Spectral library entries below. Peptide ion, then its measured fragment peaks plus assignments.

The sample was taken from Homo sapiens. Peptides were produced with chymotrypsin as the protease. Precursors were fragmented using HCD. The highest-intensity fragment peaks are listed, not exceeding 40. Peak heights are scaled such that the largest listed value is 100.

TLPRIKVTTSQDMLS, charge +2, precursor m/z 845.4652
1. 187.145 52 <a2>
2. 200.140 32
3. 215.140 21 <b2>
4. 228.135 34
5. 331.126 8 <SQD internal>
6. 375.204 20
7. 563.817 6
8. 581.379 11 <b5>
9. 629.337 16
10. 649.817 7
11. 658.823 100
12. 661.877 6 <b12-H2O 2+>
13. 670.883 78 <b12 2+>
14. 685.879 16
15. 689.892 6
16. 698.404 26
17. 709.474 16 <b6>
18. 732.357 10
19. 736.403 30 <b13 2+>
20. 738.400 13 <y13 2+>
21. 767.360 7
22. 778.948 17
23. 784.440 7 <b14-NH3 2+>
24. 792.945 26 <b14 2+>
25. 808.543 24 <b7>
26. 836.461 9 <parent-H2O 2+>
27. 836.962 13 <parent-NH3 2+>
28. 895.455 9
29. 909.591 9 <b8>
30. 1010.639 9 <b9>
31. 1034.555 12
32. 1097.672 6 <b10>
33. 1219.584 21
34. 1225.730 7 <b11>
35. 1257.667 17
36. 1316.637 64
37. 1340.757 10 <b12>
38. 1370.751 15
39. 1463.705 6
40. 1475.794 8 <y13>
ID confidence: near certain

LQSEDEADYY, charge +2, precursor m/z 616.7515
1. 120.081 16
2. 129.103 5
3. 136.076 100 <Y immonium>
4. 165.055 26
5. 166.087 19
6. 182.082 48 <y1>
7. 211.108 4
8. 228.135 7
9. 242.151 13 <b2>
10. 245.078 6
11. 251.103 10
12. 279.098 4
13. 316.115 5 <DEA internal>
14. 332.110 4 <SED internal>
15. 345.146 19 <y2>
16. 431.143 5 <DEAD internal>
17. 443.143 5
18. 461.153 4 <SEDE internal>
19. 503.747 37
20. 573.253 5 <b5>
21. 629.207 6
22. 647.217 14
23. 684.286 4 <b6-H2O>
24. 685.411 6
25. 698.907 4
26. 699.408 18
27. 702.296 7 <b6>
28. 768.447 5
29. 777.453 7
30. 781.375 6
31. 781.944 7
32. 782.445 39
33. 790.950 6
34. 791.451 31
35. 826.486 5
36. 826.988 34
37. 840.985 17
38. 870.350 4 <b8-H2O>
39. 888.360 19 <b8>
40. 1006.487 20
ID confidence: near certain

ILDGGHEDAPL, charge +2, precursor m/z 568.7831
1. 120.081 7
2. 129.103 7
3. 169.098 7 <AP internal>
4. 178.314 10
5. 183.150 7
6. 199.181 62 <a2>
7. 200.140 7
8. 227.176 19 <b2>
9. 229.155 100 <y2>
10. 269.125 6
11. 286.152 7
12. 306.146 15
13. 367.137 7 <DGGH internal>
14. 376.246 6
15. 474.295 7
16. 484.284 7
17. 496.180 14
18. 503.831 20
19. 511.811 17
20. 554.331 5
21. 559.348 12
22. 593.306 6 <b6>
23. 611.207 20
24. 625.812 6
25. 654.250 7
26. 664.234 8
27. 682.245 72
28. 722.349 5 <b7>
29. 724.292 7
30. 751.484 15
31. 779.297 6
32. 795.329 31
33. 837.376 28 <b8>
34. 850.553 9
35. 880.418 16 <a9>
36. 890.402 9 <b9-H2O>
37. 892.382 10 <y9-H2O>
38. 908.413 77 <b9>
39. 910.392 41 <y9>
40. 1023.476 18 <y10>
ID confidence: near certain

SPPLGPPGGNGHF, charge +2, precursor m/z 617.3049
1. 157.098 30 <a2>
2. 173.129 4
3. 183.150 6 <PL-CO internal>
4. 185.093 20 <b2>
5. 189.088 4
6. 201.124 4
7. 211.145 4 <PL internal>
8. 229.155 100
9. 240.099 4
10. 258.109 21
11. 264.135 4 <b3-H2O>
12. 268.166 2 <PLG internal>
13. 276.120 12
14. 282.146 11 <b3>
15. 342.240 4
16. 343.199 9
17. 353.183 3
18. 361.209 8
19. 367.235 3 <a4>
20. 369.178 2
21. 371.194 20
22. 389.204 6
23. 391.684 3 <y8 2+>
24. 395.230 5 <b4>
25. 434.241 3 <b5-H2O>
26. 452.252 9 <b5>
27. 468.247 3
28. 477.253 3
29. 491.251 3
30. 525.264 7 <y11 2+>
31. 573.790 20 <y12 2+>
32. 588.255 4 <y6>
33. 674.302 3
34. 685.307 10 <y7>
35. 782.360 31 <y8>
36. 839.382 29 <y9>
37. 884.440 4
38. 952.466 8 <y10>
39. 1031.508 2
40. 1049.519 38 <y11>
ID confidence: near certain

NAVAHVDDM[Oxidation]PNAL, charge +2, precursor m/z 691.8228
1. 158.093 12 <a2>
2. 167.082 8
3. 184.109 11 <PN-CO internal>
4. 186.088 19 <b2>
5. 203.140 6 <y2>
6. 205.098 13
7. 212.104 43 <PN internal>
8. 238.119 6
9. 283.141 18 <PNA internal>
10. 285.157 16 <b3>
11. 351.204 12
12. 397.210 18 <y4-NH3>
13. 413.277 12
14. 414.236 23 <y4>
15. 414.281 16
16. 431.288 9
17. 432.291 13
18. 485.210 9 <b9 2+>
19. 493.254 11 <b5>
20. 536.248 6
21. 558.759 8
22. 568.248 9
23. 590.758 9 <b11 2+>
24. 592.322 14 <b6>
25. 594.278 8
26. 617.765 6 <b12-NH3 2+>
27. 626.277 29 <b12 2+>
28. 673.380 14
29. 685.263 8
30. 707.349 8 <b7>
31. 784.332 7
32. 822.377 28 <b8>
33. 896.359 8
34. 905.414 14 <b9-CH4SO>
35. 951.402 6 <b9-H2O>
36. 952.389 8 <b9-NH3>
37. 967.398 5
38. 969.412 100 <b9>
39. 995.428 6
40. 1180.511 5 <b11>
ID confidence: near certain